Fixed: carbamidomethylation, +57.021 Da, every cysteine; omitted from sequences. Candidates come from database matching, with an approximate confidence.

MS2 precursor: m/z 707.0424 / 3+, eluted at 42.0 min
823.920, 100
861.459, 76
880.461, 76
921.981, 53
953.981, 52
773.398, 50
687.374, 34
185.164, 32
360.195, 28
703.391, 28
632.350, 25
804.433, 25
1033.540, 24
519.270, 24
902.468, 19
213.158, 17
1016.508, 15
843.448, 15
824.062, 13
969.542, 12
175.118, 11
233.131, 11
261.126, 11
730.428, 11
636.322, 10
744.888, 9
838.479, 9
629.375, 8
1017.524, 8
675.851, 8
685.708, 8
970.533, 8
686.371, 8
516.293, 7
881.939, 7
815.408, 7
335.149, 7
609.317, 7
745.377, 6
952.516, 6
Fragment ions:
175.118: y1
185.164: a2
213.158: b2
233.131: internal-IM[+15.9949]-CO
261.126: internal-IM[+15.9949]
360.195: b3
636.322: y16^3+
685.708: precursor-CH4SO^3+
687.374: y11^2+
744.888: y12^2+
773.398: y13^2+
815.408: y14-NH3^2+
823.920: y14^2+
880.461: y15^2+
921.981: y16-CH4SO^2+
953.981: y16^2+
Top candidate: VIM[+15.9949]ITGDNK[+114.0429]GTAIAICRR
Reliability: 0.90
Modified residues: oxidation on M3 and a diglycine remnant of ubiquitin on K9; Molecular formula: C87H155N29O28S2; Calculated monoisotopic mass: 2118.1038 Da; Precursor mass error: +0.8 ppm; Bond coverage: 7 of 17; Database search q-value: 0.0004; Source protein: Sarcoplasmic/endoplasmic reticulum calcium ATPase 1 (Atp2a1, Q8R429); Residues: 621-638; Species: Mus musculus; Neutral mass: 2118.105 Da; Order not shown by the fragments: V1-I2, N8-R17

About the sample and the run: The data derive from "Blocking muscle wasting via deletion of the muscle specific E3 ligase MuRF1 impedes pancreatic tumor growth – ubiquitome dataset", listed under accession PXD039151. This one is from Mus musculus. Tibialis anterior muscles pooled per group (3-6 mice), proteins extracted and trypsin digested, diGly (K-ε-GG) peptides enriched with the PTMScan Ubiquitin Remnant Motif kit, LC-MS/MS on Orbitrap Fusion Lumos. Recorded for this sample: material: tibialis anterior muscle (pooled); extract: diGly (K-ε-GG) ubiquitin remnant peptide enrichment. Digested with trypsin. Fragment spectra were generated by HCD and measured on Orbitrap Fusion Lumos.